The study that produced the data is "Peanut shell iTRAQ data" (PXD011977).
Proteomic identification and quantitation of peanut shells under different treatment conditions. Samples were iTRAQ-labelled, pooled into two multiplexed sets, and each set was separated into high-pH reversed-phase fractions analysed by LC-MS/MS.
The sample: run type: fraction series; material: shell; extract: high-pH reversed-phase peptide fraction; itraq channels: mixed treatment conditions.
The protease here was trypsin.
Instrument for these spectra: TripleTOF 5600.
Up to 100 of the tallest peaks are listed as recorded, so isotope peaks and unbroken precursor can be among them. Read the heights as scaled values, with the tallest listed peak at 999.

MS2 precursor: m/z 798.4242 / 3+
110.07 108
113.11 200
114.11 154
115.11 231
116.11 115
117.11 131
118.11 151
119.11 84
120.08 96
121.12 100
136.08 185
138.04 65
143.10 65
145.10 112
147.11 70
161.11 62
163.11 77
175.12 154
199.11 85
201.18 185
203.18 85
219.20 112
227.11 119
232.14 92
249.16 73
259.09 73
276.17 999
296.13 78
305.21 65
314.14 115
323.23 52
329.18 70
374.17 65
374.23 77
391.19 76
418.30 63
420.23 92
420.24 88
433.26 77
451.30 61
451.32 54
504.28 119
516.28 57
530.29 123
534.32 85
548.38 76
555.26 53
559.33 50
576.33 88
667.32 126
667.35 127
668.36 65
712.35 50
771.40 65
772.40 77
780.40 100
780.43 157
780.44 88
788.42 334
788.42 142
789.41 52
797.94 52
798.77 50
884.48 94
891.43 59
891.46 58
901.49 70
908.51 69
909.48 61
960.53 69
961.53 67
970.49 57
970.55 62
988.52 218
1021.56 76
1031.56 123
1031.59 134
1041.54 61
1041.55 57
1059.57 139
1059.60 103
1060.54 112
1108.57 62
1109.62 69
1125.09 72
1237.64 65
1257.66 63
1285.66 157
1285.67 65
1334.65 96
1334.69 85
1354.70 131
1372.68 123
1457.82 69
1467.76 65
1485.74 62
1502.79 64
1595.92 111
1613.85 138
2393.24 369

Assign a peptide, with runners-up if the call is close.
[+304.2054]-DRPDLSAPESLQLYLDTR (99%)

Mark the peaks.
y1 +R = 175.12; y2 +T = 276.17; y3 +D = 391.19; y4 +L = 504.28; y5 +Y = 667.35; y6 +L = 780.43; y8 +LQ = 1021.56; y10 +ES = 1237.64; y11 +P = 1334.69; y16++ = 909.48; b1 +[+304.2054]-D = 420.24; b2 +R = 576.33; b4 +PD = 788.42; b5 +L = 901.49; b6 +S = 988.52; b7 +A = 1059.57; b7++ = 530.29; b9 +PE = 1285.67; b10 +S = 1372.68; b12 +LQ = 1613.85; y3-NH3 = 374.17; y7-NH3 = 891.46; b4-NH3 = 771.40; b5-NH3 = 884.48; b7-H2O = 1041.55; b10-H2O = 1354.70; b11-H2O = 1467.76; internal-PES = 314.14; internal-PESLQL = 668.36; imm. Y = 136.08; reporter = 113.11; reporter = 114.11; reporter = 115.11; reporter = 116.11; reporter = 117.11; reporter = 118.11; reporter = 119.11; reporter = 121.12

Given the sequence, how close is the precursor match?
That is an error of -1.4 ppm, since the calculated m/z is 798.4253.

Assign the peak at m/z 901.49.
The ion observed at m/z 901.49 is b5. It represents the first 5 residues (DRPDL), charge 1+.

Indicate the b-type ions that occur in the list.
b1, b2, b4, b5, b6, b7, b9, b10 and b12.